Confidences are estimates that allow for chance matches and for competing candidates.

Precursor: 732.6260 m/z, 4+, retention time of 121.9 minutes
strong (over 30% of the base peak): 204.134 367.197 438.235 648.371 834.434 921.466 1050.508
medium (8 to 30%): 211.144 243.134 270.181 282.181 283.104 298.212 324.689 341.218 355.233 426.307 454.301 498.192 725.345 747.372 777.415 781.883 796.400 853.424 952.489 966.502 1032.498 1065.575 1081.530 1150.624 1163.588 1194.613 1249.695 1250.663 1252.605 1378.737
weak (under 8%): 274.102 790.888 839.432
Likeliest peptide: AIIGVMVESHLVEGNQSLESGEPLAYGK
Match probability: 0.99
Formula: C128H207N33O43S
Precursor error: +0.1 ppm
Intensity explained: 77%
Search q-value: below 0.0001
Protein match: Phospho-2-dehydro-3-deoxyheptonate aldolase, Phe-sensitive (aroG, P0AB92)
Precursor neutral mass: 2926.475 Da
Fragment matches:
- y2, 204.13
- internal PL, 211.14
- internal LE, 243.13
- internal IGV, 270.18
- internal ESG, 274.10
- internal PLA, 282.18
- b3, 298.21
- y6 2+, 324.69
- b4, 355.23
- y3, 367.20
- a5, 426.31
- y4, 438.24
- b5, 454.30
- y6, 648.37
- y7, 777.42
- y8, 834.43
- b16 2+, 839.43
- y9, 921.47
- y10-H2O, 1032.50
- y10, 1050.51
- b11, 1150.62
- y11, 1163.59
- b12, 1249.70
- b13, 1378.74

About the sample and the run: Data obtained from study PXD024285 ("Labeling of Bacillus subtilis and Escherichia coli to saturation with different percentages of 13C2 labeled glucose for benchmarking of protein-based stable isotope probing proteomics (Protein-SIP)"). The study's record names Escherichia coli and Bacillus subtilis subsp. subtilis 6051-HGW. Proteolysis: trypsin. Tandem mass spectra were obtained on Q Exactive Plus by means of HCD fragmentation.